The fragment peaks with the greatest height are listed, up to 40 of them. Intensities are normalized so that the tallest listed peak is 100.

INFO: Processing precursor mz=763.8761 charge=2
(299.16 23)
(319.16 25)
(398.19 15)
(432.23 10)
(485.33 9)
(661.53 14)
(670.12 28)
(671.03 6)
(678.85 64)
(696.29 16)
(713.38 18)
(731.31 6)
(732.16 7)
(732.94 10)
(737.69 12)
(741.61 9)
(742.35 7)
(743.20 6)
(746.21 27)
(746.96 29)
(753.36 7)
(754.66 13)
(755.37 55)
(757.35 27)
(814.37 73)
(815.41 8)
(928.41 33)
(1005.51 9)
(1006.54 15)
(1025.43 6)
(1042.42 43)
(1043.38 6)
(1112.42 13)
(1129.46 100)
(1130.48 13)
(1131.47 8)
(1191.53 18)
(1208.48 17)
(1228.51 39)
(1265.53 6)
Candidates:
* GIQVSNNGPC(nem)LGSR 99%
Modified residues: N-ethylmaleimide on C10 | Matched intensity: 72% | Bonds covered: 10 of 13 | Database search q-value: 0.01 | Protein match: Long-chain-fatty-acid--CoA ligase 1 (Acsl1, P41216) | Location: 100-113 | Precursor neutral mass: 1525.738 Da | Stretches of unproven order: G1-I2, P9-C10, S13-R14
Matched peaks:
ion	m/z
y10	1129.46
y7	814.37
y12++	678.85
y9	1042.42
y11	1228.51
y8	928.41
y6	757.35
y3	319.16
b3	299.16
b7	713.38
b11-NH3	1191.53
b11	1208.48
b7-NH3	696.29
b4	398.19
y10-NH3	1112.42
prec-H2O++	754.66
y10 isotope	1130.48
y4	432.23
b5	485.33
y7 isotope	815.41
b8-NH3	753.36
a8	742.35
y9-NH3	1025.43
b12	1265.53
y9 isotope	1043.38

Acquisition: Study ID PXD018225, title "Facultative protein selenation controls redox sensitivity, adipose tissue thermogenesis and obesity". Material from Mus musculus was analysed. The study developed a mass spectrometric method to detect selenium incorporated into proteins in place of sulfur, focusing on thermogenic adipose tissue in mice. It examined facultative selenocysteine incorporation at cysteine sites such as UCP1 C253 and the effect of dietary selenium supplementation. The sample was digested using trypsin. These are CID spectra acquired on LTQ Orbitrap Velos. Low-resolution MS/MS; allow 0.5 m/z on fragment masses.